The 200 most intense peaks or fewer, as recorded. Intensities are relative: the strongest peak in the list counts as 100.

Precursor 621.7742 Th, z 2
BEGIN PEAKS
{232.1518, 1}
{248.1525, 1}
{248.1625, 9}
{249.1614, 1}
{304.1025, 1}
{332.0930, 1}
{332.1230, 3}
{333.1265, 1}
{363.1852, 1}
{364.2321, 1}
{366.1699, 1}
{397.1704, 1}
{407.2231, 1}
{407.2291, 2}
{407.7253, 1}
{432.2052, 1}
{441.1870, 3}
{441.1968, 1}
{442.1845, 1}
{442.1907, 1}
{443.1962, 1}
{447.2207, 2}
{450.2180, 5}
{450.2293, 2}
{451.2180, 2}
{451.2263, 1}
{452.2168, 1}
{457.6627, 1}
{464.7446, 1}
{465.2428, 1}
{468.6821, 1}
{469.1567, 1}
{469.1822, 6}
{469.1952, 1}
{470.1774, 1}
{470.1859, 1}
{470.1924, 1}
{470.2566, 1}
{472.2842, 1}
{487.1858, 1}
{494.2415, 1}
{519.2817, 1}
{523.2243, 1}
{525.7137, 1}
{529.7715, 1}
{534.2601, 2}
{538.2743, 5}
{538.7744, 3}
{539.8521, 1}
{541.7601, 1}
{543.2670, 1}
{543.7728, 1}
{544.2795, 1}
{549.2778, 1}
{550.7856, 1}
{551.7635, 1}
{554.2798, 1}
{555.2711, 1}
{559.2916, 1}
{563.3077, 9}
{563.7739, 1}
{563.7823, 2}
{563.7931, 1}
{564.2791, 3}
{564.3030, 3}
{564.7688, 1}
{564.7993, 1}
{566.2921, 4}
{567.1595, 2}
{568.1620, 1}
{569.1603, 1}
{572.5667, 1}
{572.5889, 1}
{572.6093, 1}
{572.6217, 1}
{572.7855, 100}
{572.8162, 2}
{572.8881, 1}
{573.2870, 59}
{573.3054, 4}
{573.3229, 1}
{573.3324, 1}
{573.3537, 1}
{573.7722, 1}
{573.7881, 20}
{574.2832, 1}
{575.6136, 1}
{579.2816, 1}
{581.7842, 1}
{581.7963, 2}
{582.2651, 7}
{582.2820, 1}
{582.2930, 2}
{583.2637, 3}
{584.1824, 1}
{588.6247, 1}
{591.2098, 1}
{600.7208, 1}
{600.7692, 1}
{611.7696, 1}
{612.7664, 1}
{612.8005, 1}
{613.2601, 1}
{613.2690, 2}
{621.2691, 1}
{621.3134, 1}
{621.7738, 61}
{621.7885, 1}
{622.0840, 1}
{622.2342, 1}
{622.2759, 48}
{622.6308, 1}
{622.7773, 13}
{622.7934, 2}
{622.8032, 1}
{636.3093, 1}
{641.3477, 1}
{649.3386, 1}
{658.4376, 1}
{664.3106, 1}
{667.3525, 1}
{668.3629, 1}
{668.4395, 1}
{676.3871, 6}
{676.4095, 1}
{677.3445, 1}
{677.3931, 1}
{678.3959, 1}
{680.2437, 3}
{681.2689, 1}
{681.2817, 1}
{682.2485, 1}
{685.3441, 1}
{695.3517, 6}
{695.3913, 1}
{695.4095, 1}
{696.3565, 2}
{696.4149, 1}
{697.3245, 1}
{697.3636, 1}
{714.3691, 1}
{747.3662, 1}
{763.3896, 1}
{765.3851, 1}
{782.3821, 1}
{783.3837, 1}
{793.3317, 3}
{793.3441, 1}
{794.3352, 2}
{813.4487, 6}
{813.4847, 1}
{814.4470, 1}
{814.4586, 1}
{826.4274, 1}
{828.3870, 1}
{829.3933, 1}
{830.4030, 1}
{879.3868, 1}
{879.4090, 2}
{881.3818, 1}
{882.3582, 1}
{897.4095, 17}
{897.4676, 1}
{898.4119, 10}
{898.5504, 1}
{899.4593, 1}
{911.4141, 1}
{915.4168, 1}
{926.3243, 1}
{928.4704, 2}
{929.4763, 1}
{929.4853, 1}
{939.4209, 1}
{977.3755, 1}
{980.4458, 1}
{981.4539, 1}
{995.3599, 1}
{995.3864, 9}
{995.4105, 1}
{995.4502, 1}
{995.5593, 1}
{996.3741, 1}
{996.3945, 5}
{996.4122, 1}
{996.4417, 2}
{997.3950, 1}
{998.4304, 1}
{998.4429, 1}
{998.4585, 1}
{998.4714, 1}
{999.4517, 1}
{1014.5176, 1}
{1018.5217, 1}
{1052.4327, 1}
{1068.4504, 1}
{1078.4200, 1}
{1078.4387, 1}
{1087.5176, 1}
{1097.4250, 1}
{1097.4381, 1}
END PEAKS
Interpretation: S(+79.97)FDHLISDTK - 0.99
Chemical formula: C51H80N13O21P | Monoisotopic mass: 1241.5329 Da | Error: +0.7 ppm | Bonds covered: 8 of 9 | Neutral mass: 1241.534 Da
Assigned peaks:
m/z 248.1625: y2
m/z 332.1230: b3-H3PO4
m/z 333.1265: b3-H3PO4 M+1
m/z 363.1852: y3
m/z 364.2321: HLI internal
m/z 397.1704: b6++
m/z 407.2291: y7++
m/z 432.2052: y4-H2O
m/z 450.2180: y4
m/z 451.2180: y4 M+1
m/z 452.2168: y4 M+2
m/z 464.7446: y8++
m/z 469.1822: b4-H3PO4
m/z 470.1859: b4-H3PO4 M+1
m/z 538.2743: y9++
m/z 538.7744: y9++ M+1
m/z 563.3077: y5
m/z 567.1595: b4
m/z 568.1620: b4 M+1
m/z 569.1603: b4 M+2
m/z 572.7855: precursor-H3PO4++
m/z 573.2870: precursor-H3PO4++ M+1
m/z 582.2651: b5-H3PO4
m/z 583.2637: b5-H3PO4 M+1
m/z 612.7664: precursor-H2O++
m/z 613.2690: precursor-NH3++
m/z 621.7738: precursor++
m/z 676.3871: y6
m/z 677.3931: y6 M+1
m/z 678.3959: y6 M+2
m/z 680.2437: b5
m/z 695.3517: b6-H3PO4
m/z 696.3565: b6-H3PO4 M+1
m/z 697.3636: b6-H3PO4 M+2
m/z 782.3821: b7-H3PO4
m/z 783.3837: b7-H3PO4 M+1
m/z 793.3317: b6
m/z 794.3352: b6 M+1
m/z 813.4487: y7
m/z 814.4470: y7 M+1
m/z 814.4586: y7 M+1
m/z 897.4095: b8-H3PO4
m/z 898.4119: b8-H3PO4 M+1
m/z 928.4704: y8
m/z 929.4763: y8 M+1
m/z 977.3755: b8-H2O
m/z 995.3864: b8
m/z 998.4714: b9-H3PO4
m/z 1078.4200: b9-H2O

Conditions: Sample origin: Homo sapiens. Recorded for this sample: strain: HEK293T; material: cell lysate; extract: TiO2 phosphopeptide enrichment. Proteins were digested with trypsin.